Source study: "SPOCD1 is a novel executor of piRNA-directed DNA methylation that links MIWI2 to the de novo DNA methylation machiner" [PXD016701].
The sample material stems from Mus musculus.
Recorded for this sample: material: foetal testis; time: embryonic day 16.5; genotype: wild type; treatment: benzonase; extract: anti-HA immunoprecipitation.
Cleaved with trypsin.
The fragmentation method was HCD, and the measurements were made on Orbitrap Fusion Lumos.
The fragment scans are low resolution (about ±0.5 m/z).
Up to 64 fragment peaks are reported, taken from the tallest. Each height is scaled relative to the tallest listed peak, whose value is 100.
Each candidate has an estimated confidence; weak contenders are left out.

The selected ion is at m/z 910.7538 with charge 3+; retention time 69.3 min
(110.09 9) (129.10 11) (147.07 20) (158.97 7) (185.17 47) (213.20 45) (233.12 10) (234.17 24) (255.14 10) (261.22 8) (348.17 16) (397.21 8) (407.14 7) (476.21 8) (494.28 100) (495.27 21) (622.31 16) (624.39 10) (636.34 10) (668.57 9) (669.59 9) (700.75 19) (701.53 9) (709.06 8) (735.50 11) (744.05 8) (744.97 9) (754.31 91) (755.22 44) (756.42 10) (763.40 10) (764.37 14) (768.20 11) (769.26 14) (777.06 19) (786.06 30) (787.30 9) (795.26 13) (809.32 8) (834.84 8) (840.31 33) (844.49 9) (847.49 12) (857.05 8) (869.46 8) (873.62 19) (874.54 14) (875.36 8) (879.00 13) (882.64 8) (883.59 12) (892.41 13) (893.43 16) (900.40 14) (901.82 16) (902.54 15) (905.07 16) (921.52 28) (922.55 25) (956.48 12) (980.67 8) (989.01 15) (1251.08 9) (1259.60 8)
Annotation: 494.28 is y4, 754.31 is y6, 185.17 is a2, 213.20 is b2, 755.22 is y6 13C, 840.31 is y21³⁺, 786.06 is b14-H2O²⁺, 234.17 is y2, 495.27 is y4 13C, 147.07 is y1, 700.75 is b12²⁺, 622.31 is y10²⁺, 905.07 is precursor-H2O³⁺, 989.01 is b17²⁺, 764.37 is y19³⁺, 879.00 is b15-H2O²⁺, 892.41 is b8, 956.48 is y8, 129.10 is y1-H2O, 735.50 is b13-H2O²⁺ or a7, 763.40 is b7, 636.34 is b11²⁺, 110.09 is imm. H, 869.46 is y7, 476.21 is y4-H2O, 1259.60 is y21²⁺, 397.21 is y3, 158.97 is imm. W
Assignment: IVLNGHEEQNHESTWSDPYPYSK
Match probability: 0.99
Modified residues: none; Precursor error: +1.4 ppm; Intensity explained: 61%; Backbone bonds with an ion: 14 of 22; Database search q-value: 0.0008; From protein: 3 beta-hydroxysteroid dehydrogenase/Delta 5-->4-isomerase type 1 (Hsd3b1, P24815); Protein's organism: Mus musculus; Measured neutral mass: 2729.240 Da; Residues the ladder does not order: I1-V2, L3-N4, G5-E7, Q9-H11, T14-W15, P18-Y19